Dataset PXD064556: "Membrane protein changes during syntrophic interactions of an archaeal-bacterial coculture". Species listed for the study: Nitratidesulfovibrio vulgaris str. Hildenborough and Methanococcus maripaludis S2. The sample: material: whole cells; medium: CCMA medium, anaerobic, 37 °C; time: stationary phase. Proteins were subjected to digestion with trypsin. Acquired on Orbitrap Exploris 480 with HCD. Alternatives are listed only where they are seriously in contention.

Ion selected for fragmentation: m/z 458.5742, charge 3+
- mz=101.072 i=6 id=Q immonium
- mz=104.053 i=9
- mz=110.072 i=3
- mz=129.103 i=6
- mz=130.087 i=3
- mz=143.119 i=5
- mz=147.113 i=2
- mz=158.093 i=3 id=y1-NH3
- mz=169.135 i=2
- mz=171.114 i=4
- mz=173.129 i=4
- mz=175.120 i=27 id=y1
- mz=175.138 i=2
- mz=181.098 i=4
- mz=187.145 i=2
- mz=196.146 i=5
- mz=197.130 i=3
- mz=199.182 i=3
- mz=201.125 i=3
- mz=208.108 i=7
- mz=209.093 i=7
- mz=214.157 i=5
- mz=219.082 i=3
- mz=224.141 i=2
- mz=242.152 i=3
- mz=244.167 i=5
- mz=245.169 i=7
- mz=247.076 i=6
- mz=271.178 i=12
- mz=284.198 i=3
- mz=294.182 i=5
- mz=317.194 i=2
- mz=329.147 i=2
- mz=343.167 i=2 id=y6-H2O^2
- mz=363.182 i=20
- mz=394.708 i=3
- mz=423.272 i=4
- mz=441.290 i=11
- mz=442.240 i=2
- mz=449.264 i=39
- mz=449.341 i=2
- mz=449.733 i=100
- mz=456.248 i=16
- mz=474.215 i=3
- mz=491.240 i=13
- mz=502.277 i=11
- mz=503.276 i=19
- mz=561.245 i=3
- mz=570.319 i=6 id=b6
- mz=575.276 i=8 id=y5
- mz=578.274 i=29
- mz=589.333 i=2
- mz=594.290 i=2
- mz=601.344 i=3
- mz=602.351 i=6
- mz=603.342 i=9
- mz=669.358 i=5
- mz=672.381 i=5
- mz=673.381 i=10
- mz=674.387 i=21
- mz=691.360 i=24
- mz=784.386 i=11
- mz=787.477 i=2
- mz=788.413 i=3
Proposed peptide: KAGEALTQAEEAR
Reliability: 0.90
Chemical formula: C56H96N18O22; Monoisotopic mass: 1372.6947 Da; Share of listed intensity explained: 9%; Backbone bonds with an ion: 3 of 12; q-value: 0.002; Source protein: Methyl-accepting chemotaxis protein, putative (DVU_2309, Q729P1)
Another precursor seems to contribute: QLAVGQAAR (2+), giving b2 242.15, y3 317.19, y5 502.28, y6 601.34, y7 672.38